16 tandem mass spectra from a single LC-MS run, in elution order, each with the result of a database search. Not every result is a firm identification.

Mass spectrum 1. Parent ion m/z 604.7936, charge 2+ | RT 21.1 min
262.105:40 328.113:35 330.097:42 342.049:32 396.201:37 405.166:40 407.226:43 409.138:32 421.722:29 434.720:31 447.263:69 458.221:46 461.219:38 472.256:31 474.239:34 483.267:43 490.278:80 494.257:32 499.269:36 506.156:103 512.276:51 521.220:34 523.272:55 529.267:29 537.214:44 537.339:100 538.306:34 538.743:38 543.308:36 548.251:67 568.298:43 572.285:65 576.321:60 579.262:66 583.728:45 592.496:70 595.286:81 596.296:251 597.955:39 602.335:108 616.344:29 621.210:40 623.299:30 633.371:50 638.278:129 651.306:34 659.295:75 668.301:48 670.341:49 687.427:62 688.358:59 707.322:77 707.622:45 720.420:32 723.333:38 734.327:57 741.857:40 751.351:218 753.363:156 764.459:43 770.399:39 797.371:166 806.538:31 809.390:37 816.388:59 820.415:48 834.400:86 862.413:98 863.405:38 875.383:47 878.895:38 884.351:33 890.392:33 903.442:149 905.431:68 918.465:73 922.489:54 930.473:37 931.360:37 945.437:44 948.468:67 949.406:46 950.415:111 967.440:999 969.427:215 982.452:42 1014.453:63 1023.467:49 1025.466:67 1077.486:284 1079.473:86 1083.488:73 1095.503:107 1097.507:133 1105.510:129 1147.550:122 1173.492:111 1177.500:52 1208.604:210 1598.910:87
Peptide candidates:
* LQSELKTM[Oxidation]QD, probability 98%
Monoisotopic mass: 1207.5755 Da | Bonds covered: 6 of 9 | Neutral mass: 1207.573 Da
Peak annotations: 262.105 y2+ +QD, 409.138 y3+ +M[Oxidation], 638.278 y5+ +KT, 751.351 y6+ +L, 967.440 y8+ +SE, 1095.503 y9+ +Q, 548.251 y9++, 458.221 b4+, 474.239 b8++, 734.327 y6-NH3+, 862.413 y7-H2O+, 903.442 y8-CH4SO+, 950.415 y8-NH3+, 1077.486 y9-H2O+, 930.473 b8-NH3+, 529.267 b9-H2O++

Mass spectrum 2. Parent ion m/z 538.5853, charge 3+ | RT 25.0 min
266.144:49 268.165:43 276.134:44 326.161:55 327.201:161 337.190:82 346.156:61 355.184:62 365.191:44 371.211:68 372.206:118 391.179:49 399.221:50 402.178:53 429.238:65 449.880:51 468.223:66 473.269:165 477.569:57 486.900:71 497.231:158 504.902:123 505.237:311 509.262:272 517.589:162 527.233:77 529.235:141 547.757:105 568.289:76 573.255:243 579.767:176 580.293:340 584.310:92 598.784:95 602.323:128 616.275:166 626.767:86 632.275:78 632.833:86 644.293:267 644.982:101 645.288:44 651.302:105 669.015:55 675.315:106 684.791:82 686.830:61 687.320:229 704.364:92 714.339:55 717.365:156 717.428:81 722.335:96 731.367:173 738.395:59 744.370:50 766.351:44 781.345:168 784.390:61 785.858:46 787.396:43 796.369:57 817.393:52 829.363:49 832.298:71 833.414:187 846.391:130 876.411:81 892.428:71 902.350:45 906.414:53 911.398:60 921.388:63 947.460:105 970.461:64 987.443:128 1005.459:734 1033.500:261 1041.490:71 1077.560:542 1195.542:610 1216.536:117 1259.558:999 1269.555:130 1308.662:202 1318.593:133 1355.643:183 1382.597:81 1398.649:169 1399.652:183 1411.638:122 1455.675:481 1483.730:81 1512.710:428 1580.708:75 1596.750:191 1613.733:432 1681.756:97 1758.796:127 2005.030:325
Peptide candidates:
* T[Dehydrated]GTITTFEHAHNM[Oxidation]R, probability 50%
* TGT[Dehydrated]ITTFEHAHNM[Oxidation]R, probability 40%
* something unlisted, probability 10%
Same sequence; the site is what is uncertain.
Neutral mass: 1612.734 Da
Peak annotations (first sequence): 573.255 y4+, 644.293 y5+ +A, 781.345 y6+ +H, 391.179 y6++, 529.235 y8++ +FE, 579.767 y9++ +T, 1259.558 y10+ +T, 686.830 y11++ +I, 704.364 b7+, 833.414 b8+ +E, 970.461 b9+ +H, 1041.490 b10+ +A, 580.293 y5-CH4SO+, 846.391 y7-CH4SO+, 547.757 y9-CH4SO++, 1455.675 y12-H2O+, 1512.710 y13-H2O+, 337.190 b4-H2O+

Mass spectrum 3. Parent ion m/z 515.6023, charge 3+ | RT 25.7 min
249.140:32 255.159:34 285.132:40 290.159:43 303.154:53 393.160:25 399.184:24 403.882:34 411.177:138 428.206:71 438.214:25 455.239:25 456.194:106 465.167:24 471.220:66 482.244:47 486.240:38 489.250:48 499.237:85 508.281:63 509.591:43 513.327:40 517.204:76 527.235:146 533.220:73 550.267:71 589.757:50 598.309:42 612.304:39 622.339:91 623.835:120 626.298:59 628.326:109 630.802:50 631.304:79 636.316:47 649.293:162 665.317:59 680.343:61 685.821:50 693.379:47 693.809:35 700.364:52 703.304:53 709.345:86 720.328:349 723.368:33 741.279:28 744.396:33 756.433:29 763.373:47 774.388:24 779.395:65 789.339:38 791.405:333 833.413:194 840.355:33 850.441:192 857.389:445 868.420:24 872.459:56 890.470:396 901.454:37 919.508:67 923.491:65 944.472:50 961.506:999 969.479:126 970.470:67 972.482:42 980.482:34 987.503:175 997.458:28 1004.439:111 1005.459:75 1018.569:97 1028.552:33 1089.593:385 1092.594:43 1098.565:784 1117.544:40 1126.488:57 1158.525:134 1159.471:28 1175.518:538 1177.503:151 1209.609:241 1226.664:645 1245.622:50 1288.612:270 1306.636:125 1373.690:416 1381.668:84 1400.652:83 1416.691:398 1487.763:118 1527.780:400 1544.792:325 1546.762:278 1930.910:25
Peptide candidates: no confident match
Neutral mass: 1543.785 Da

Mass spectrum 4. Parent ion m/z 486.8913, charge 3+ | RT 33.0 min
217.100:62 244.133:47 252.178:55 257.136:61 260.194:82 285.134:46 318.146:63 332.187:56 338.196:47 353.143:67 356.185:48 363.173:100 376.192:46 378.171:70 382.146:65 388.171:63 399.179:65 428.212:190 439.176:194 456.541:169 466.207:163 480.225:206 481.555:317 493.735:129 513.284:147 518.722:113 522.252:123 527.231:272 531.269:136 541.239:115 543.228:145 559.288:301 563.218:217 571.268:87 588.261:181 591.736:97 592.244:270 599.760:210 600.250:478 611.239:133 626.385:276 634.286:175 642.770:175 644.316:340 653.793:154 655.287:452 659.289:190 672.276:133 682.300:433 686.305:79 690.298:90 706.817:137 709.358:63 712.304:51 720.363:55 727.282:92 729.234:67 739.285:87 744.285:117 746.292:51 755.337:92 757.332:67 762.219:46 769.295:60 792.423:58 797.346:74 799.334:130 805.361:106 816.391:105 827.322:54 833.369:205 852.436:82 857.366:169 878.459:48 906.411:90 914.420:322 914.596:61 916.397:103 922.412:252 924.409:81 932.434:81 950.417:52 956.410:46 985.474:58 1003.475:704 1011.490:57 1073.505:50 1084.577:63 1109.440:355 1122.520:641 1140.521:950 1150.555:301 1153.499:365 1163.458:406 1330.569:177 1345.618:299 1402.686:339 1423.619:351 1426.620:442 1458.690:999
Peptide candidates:
* GNFHAVYRDDLK + an aluminium ion in place of three protons (+23.958 Da) (site open), probability 90%
Neutral mass: 1457.652 Da
Peak annotations: 260.194 y2+ +LK, 399.179 y3+ +D[Cation:Al], 833.369 y6+ +YRD, 932.434 y7+ +V, 1003.475 y8+ +A, 1140.521 y9+ +H, 644.316 y10++ +F, 527.231 b5+, 600.250 b10++, 382.146 y3-NH3+, 914.420 y7-H2O+, 985.474 y8-H2O+, 493.735 y8-NH3++, 1122.520 y9-H2O+, 439.176 b4-NH3+, 591.736 b10-NH3++

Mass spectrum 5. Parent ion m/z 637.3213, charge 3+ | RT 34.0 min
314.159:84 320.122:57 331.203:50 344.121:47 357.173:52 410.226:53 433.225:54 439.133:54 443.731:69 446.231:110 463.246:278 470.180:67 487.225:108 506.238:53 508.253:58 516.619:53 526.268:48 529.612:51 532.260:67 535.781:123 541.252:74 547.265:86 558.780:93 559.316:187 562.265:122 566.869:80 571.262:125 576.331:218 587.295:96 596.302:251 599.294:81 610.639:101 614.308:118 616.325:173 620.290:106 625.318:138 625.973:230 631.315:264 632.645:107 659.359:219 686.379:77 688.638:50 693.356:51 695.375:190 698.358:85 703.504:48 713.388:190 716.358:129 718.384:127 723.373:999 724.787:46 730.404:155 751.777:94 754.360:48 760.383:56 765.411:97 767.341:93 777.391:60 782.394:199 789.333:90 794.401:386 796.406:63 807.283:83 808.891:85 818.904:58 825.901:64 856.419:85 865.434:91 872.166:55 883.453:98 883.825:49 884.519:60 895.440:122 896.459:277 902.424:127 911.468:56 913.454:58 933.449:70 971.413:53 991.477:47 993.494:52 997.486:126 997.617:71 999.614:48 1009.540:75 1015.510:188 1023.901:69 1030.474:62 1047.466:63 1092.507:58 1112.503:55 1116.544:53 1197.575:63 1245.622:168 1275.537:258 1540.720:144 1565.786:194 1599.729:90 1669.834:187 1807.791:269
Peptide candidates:
* ELNKEVSTNTAM[Oxidation]IQTSK, probability 99%
Monoisotopic mass: 1908.9463 Da | Bonds covered: 8 of 16 | Neutral mass: 1908.942 Da
Peak annotations: 463.246 y4+, 576.331 y5+ +I, 723.373 y6+ +M[Oxidation], 794.401 y7+ +A, 895.440 y8+ +T, 1197.575 y11+ +STN, 599.294 y11++, 777.391 y14++ +KEV, 357.173 b3+ +ELN, 614.308 b5+ +KE, 713.388 b6+ +V, 1015.510 b9+ +STN, 508.253 b9++, 1116.544 b10+ +T, 558.780 b10++, 446.231 y4-NH3+, 559.316 y5-NH3+, 730.404 y7-CH4SO+, 991.477 y9-H2O+, 1092.507 y10-H2O+, 547.265 y10-NH3++, 825.901 y15-NH3++, 596.302 b5-H2O+, 695.375 b6-H2O+, 782.394 b7-H2O+, 883.453 b8-H2O+, 997.486 b9-H2O+, 631.315 prec-H2O+++

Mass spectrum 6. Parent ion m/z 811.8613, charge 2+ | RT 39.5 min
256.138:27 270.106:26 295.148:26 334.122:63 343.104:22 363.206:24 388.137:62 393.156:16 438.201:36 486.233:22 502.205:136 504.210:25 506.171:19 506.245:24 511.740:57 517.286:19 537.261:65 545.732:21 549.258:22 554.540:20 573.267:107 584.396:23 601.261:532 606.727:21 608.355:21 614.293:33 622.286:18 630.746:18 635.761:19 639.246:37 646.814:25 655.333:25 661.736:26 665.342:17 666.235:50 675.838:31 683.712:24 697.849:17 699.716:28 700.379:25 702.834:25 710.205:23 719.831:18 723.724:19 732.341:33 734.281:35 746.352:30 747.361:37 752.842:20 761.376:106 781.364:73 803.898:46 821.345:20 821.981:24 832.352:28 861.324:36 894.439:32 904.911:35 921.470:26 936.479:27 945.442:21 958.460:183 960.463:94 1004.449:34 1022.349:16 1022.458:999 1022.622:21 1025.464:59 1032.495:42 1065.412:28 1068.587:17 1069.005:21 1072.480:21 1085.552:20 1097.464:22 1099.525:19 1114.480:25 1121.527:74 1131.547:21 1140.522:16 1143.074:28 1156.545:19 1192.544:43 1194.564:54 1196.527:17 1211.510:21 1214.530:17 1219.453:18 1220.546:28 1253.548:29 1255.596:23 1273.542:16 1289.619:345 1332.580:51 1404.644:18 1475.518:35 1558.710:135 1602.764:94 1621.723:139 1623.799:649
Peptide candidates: not identified
Neutral mass: 1621.708 Da

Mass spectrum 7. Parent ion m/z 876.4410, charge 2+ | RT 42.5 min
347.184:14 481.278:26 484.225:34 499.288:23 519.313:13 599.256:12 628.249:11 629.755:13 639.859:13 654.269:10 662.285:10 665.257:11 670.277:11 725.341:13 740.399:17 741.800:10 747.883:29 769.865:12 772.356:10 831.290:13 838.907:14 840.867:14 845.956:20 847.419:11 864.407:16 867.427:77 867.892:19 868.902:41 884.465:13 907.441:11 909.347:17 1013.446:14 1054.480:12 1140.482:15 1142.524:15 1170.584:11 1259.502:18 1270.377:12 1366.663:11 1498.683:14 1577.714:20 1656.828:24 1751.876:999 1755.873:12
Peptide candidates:
* AADKLIQNLDAN[Deamidated]HDGR, probability 85%
* something unlisted, probability 15%
Monoisotopic mass: 1750.8598 Da | Bonds covered: 7 of 15 | Neutral mass: 1750.867 Da
Peak annotations: 484.225 y4+, 599.256 y5+ +N[Deamidated], 670.277 y6+ +A, 1140.482 y10+, 1366.663 y12+ +LI, 747.883 y13++ +K, 499.288 b5+, 481.278 b5-H2O+, 867.427 prec-H2O++

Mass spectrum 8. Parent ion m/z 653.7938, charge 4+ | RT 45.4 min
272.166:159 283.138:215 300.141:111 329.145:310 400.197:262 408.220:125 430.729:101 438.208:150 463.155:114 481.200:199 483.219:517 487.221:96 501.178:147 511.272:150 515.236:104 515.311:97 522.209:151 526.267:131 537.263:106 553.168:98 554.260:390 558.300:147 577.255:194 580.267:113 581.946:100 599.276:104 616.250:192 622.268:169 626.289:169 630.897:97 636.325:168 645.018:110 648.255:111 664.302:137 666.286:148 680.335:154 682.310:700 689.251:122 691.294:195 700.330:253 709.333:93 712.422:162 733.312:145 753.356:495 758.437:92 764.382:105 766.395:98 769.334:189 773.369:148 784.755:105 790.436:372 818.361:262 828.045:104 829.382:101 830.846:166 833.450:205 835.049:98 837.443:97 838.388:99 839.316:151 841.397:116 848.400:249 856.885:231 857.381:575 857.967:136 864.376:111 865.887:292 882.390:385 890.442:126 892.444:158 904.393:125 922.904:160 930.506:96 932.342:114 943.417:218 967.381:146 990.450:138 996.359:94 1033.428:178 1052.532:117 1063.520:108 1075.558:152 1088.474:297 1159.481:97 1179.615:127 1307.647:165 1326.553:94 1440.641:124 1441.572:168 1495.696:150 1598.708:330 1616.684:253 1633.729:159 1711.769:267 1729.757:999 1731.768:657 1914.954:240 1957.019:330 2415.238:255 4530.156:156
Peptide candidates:
* AQEAPGQAEPPAAAEVQGAGNENEPR, carrying an aluminium ion in place of three protons (+23.958 Da) at an undetermined site, probability 40%
* something unlisted, probability 60%
Neutral mass: 2611.146 Da
Peak annotations: 839.316 y7+, 967.381 y9+ +GA, 733.312 y14++, 1633.729 y16+ +PA, 865.887 y17++ +P, 329.145 b3+ +AQE, 554.260 b6+ +APG, 682.310 b7+ +Q, 753.356 b8+ +A, 882.390 b9+ +E, 1616.684 y16-NH3+, 856.885 y17-H2O++, 857.381 y17-NH3++, 664.302 b7-H2O+, 864.376 b9-H2O+, 283.138 internal-PGQ, 483.219 internal-PGQAE, 537.263 internal-PPAAAE

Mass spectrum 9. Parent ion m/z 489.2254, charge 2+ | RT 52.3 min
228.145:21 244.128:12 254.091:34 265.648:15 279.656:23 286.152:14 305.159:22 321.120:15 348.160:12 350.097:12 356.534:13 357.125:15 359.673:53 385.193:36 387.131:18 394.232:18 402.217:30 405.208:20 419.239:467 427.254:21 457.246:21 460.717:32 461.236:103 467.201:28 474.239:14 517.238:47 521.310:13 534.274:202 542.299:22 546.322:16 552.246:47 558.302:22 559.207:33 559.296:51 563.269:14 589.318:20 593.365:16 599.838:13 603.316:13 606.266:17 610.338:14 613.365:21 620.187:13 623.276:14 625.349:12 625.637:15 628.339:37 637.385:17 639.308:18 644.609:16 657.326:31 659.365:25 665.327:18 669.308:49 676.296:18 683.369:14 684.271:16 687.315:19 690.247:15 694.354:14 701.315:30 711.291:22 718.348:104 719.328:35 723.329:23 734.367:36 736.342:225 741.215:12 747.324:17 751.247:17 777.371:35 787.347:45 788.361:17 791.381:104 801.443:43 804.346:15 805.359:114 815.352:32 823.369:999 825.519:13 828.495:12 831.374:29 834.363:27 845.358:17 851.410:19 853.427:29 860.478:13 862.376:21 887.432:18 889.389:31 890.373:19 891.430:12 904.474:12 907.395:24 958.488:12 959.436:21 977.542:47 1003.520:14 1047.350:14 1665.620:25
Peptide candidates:
* GPSW[Oxidation]DPFR, probability 90%
Monoisotopic mass: 976.4403 Da | Bonds covered: 5 of 7 | Neutral mass: 976.436 Da
Peak annotations: 419.239 y3+ +PFR, 534.274 y4+ +D, 736.342 y5+ +W[Oxidation], 823.369 y6+ +S, 460.717 y7++ +P, 559.207 b5+, 305.159 y2-NH3+, 402.217 y3-NH3+, 517.238 y4-NH3+, 719.328 y5-NH3+, 359.673 y5-H2O++, 805.359 y6-H2O+

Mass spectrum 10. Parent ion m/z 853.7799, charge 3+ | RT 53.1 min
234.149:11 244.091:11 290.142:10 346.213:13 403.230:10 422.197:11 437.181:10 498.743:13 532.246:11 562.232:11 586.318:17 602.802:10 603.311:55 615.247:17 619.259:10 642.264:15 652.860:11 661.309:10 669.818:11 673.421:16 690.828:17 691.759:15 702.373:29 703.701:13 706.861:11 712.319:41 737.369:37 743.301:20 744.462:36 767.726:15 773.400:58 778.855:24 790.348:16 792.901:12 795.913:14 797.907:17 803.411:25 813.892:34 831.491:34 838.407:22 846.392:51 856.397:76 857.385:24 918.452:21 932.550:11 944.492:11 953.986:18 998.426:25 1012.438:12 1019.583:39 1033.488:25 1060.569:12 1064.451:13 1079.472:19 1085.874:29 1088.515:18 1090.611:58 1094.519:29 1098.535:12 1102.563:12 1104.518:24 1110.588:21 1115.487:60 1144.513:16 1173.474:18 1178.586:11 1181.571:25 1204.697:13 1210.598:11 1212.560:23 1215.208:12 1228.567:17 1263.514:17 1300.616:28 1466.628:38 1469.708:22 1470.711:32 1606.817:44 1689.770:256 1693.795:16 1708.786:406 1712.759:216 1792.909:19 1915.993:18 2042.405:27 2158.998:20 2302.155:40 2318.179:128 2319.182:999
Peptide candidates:
* LQPGGSLNAN[Deamidated]TSNTIASTSATTPVKK, probability 35%
* LQPGGSLNANTSN[Deamidated]TIASTSATTPVKK, probability 30%
* LQPGGSLN[Deamidated]ANTSNTIASTSATTPVKK, probability 20%
* something unlisted, probability 15%
Same sequence; the site is what is uncertain.
Neutral mass: 2558.318 Da
Peak annotations (first sequence): 673.421 y6+, 744.462 y7+ +A, 831.491 y8+ +S, 932.550 y9+ +T, 1019.583 y10+ +S, 1090.611 y11+ +A, 1792.909 y18+, 953.986 y19++ +N, 2318.179 y24+, 773.400 y24+++, 1469.708 b15+, 1102.563 y23-NH3++, 1470.711 b15+ 13C

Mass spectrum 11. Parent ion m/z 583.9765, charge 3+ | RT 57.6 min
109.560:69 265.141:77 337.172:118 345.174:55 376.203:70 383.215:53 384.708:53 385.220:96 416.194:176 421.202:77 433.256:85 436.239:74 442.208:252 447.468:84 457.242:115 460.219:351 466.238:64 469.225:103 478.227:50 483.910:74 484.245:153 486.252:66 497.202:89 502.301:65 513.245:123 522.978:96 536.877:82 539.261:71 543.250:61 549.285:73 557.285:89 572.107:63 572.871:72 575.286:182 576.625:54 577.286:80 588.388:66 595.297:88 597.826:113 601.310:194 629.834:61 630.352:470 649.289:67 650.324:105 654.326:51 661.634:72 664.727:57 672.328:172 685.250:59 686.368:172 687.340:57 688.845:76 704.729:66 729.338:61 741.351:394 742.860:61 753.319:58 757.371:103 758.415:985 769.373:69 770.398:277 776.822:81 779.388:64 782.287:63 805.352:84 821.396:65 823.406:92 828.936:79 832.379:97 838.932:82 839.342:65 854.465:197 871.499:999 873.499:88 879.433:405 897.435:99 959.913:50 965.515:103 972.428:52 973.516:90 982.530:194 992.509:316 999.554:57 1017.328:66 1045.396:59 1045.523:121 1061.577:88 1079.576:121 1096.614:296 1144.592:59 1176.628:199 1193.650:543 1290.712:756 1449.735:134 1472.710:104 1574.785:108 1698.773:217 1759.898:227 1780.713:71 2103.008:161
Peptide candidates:
* QT[Dehydrated]FTPPPQLQQQQVK, probability 45%
* QTFT[Dehydrated]PPPQLQQQQVK, probability 45%
Same sequence; the site is what is uncertain.
Neutral mass: 1748.908 Da
Peak annotations (first sequence): 502.301 y4+, 630.352 y5+ +Q, 758.415 y6+ +Q, 871.499 y7+ +L, 999.554 y8+ +Q, 1096.614 y9+ +P, 1193.650 y10+ +P, 1290.712 y11+ +P, 460.219 b4+, 654.326 b6+ +PP, 879.433 b8+ +PQ, 992.509 b9+ +L, 854.465 y7-NH3+, 982.530 y8-NH3+, 1079.576 y9-NH3+, 1176.628 y10-NH3+, 442.208 b4-H2O+, 539.261 b5-H2O+

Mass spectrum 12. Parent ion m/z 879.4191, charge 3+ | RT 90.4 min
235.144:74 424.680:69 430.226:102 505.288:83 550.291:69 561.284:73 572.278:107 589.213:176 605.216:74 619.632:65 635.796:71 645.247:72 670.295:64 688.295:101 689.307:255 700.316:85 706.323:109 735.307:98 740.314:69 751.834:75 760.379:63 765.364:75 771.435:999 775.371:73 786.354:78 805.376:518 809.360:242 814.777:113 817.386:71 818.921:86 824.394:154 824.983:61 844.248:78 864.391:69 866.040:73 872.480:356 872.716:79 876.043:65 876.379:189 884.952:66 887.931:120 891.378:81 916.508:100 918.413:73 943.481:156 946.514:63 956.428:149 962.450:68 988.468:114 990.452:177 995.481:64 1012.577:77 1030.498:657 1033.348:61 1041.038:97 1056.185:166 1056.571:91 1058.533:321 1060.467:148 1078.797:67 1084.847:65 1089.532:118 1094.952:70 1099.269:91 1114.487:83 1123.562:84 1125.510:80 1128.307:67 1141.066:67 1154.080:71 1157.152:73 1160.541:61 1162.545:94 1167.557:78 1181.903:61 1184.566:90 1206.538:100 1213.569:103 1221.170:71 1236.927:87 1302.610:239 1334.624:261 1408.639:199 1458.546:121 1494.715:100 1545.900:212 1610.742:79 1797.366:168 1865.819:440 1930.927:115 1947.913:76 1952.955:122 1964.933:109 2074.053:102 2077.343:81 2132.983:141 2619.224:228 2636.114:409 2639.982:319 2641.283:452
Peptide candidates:
* EFSN[Deamidated]QVVGQVNVEM[Oxidation]DATPGIDLTR, probability 70%
* EFSNQ[Deamidated]VVGQVNVEM[Oxidation]DATPGIDLTR, probability 15%
* something unlisted, probability 15%
Same sequence; the site is what is uncertain.
Neutral mass: 2635.235 Da
Peak annotations (first sequence): 771.435 y7+, 872.480 y8+ +T, 1058.533 y10+ +DA, 1334.624 y12+ +EM[Oxidation], 887.931 y16++, 1930.927 y18+ +VG, 805.376 b7+, 990.452 b9+ +GQ, 1089.532 b10+ +V, 1302.610 b12+ +NV, 1865.819 b17+, 2132.983 b20+ +PGI, 765.364 y14-H2O++, 688.295 b6-H2O+, 962.450 a9+

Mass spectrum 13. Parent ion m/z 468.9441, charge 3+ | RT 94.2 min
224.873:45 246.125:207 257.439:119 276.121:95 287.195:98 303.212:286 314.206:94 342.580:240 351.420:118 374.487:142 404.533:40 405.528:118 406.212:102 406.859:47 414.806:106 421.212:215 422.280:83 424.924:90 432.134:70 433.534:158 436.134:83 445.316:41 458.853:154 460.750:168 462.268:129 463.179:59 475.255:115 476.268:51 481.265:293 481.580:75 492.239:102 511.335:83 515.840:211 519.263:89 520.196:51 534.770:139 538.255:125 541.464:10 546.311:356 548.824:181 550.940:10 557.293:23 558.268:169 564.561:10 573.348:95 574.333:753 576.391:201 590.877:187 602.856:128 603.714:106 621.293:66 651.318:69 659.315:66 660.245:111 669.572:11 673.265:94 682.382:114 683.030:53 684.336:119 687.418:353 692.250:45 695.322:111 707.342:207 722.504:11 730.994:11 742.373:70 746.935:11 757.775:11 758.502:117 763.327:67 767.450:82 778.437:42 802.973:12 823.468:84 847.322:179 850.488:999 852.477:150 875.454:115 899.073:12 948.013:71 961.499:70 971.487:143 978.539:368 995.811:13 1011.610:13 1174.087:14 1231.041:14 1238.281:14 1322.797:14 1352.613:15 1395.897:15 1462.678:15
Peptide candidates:
* SLLLQYLVGDKR, probability 99%
Monoisotopic mass: 1403.8136 Da | Bonds covered: 8 of 11 | Neutral mass: 1403.810 Da
Peak annotations: 303.212 y2+ +KR, 475.255 y4+ +GD, 574.333 y5+ +V, 687.418 y6+ +L, 850.488 y7+ +Y, 978.539 y8+ +Q, 546.311 y9++ +L, 602.856 y10++ +L, 314.206 b3+ +SLL, 961.499 y8-NH3+, 481.265 y8-NH3++

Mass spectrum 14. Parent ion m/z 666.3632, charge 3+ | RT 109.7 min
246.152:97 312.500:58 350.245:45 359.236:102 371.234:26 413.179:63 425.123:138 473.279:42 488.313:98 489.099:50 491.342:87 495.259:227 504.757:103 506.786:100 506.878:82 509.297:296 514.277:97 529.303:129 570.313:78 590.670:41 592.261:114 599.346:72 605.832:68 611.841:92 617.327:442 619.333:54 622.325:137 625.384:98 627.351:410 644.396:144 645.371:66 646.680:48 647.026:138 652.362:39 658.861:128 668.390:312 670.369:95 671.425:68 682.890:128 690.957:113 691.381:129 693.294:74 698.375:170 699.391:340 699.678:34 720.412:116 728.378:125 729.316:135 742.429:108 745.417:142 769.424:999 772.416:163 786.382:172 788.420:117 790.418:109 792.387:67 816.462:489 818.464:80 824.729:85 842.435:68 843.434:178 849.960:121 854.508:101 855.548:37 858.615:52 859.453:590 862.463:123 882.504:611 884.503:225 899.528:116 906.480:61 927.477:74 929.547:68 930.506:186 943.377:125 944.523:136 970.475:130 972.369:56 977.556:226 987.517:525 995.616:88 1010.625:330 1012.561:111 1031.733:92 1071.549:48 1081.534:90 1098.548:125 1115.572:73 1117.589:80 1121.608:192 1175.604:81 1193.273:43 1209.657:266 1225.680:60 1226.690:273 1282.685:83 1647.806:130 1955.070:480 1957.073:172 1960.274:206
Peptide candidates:
* RVELEAALQQAK[Carbamyl]EELAR, probability 90%
Monoisotopic mass: 1996.0702 Da | Bonds covered: 10 of 16 | Neutral mass: 1996.068 Da
Peak annotations: 246.152 y2+ +AR, 359.236 y3+ +L, 617.327 y5+ +EE, 788.420 y6+ +K[Carbamyl], 859.453 y7+ +A, 987.517 y8+ +Q, 1115.572 y9+ +Q, 627.351 b5+, 698.375 b6+ +A, 769.424 b7+ +A, 882.504 b8+ +L, 1209.657 b11+ +QQA, 842.435 y7-NH3+, 970.475 y8-NH3+, 1098.548 y9-NH3+, 605.832 y10-H2O++, 1282.685 y11-NH3+, 862.463 y15-H2O++, 1121.608 b10-NH3+, 599.346 a5+, 854.508 a8+

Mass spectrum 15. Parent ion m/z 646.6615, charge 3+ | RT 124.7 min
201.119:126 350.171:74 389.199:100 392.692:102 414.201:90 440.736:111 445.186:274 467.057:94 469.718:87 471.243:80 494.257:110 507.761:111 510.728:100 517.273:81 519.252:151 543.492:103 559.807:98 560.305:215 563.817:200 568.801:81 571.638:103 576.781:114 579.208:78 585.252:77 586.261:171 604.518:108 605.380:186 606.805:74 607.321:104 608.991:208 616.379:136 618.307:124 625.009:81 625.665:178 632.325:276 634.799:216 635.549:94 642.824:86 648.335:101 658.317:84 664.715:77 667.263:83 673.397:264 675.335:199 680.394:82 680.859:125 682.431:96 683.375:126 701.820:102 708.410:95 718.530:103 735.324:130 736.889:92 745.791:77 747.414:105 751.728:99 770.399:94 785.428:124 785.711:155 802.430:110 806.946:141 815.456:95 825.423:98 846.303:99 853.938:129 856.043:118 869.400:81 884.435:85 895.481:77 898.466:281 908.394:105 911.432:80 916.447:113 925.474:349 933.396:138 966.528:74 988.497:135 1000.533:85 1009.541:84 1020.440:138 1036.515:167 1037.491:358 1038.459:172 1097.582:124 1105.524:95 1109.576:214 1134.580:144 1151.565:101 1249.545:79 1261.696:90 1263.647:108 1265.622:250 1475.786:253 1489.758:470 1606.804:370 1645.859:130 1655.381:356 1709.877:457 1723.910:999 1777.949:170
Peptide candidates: unidentified
Neutral mass: 1936.963 Da

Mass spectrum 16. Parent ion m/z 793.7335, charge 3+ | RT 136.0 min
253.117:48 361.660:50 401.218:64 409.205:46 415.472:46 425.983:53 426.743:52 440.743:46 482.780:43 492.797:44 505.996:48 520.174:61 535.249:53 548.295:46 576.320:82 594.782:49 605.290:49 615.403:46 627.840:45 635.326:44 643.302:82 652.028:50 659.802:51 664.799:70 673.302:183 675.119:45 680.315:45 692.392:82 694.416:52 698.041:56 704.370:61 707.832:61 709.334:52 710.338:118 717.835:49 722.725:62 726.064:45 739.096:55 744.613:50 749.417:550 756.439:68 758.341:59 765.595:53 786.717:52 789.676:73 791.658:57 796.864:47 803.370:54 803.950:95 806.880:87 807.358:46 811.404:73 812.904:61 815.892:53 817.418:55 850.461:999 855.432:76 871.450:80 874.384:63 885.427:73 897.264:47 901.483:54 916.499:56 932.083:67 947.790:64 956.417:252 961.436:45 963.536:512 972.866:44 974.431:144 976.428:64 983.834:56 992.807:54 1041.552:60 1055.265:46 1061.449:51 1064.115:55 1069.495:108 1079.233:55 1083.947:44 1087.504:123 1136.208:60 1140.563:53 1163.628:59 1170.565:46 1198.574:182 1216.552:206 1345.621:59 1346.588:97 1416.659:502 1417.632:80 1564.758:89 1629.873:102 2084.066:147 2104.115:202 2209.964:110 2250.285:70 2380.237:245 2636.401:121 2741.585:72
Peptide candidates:
* EFN[Deamidated]GQHFILEEAITGDFALVK, probability 80%
* something unlisted, probability 20%
Neutral mass: 2378.179 Da
Peak annotations: 692.392 y6+, 749.417 y7+ +G, 850.461 y8+ +T, 963.536 y9+ +I, 1163.628 y11+ +EA, 974.431 b8+, 1087.504 b9+ +L, 1216.552 b10+ +E, 1345.621 b11+ +E, 673.302 b11++, 1416.659 b12+ +A, 815.892 b14++ +IT, 956.417 b8-H2O+, 1069.495 b9-H2O+, 535.249 b9-H2O++, 664.799 b11-NH3++, 806.880 b14-H2O++, 807.358 b14-NH3++

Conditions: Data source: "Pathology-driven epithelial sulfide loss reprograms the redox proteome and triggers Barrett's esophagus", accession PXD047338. Sample organism: Homo sapiens. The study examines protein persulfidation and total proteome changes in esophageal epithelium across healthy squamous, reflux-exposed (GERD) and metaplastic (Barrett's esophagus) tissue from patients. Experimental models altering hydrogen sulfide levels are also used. Sample conditions: material: esophageal biopsy. Cleaved with trypsin. Tandem mass spectra were obtained on timsTOF Pro 2.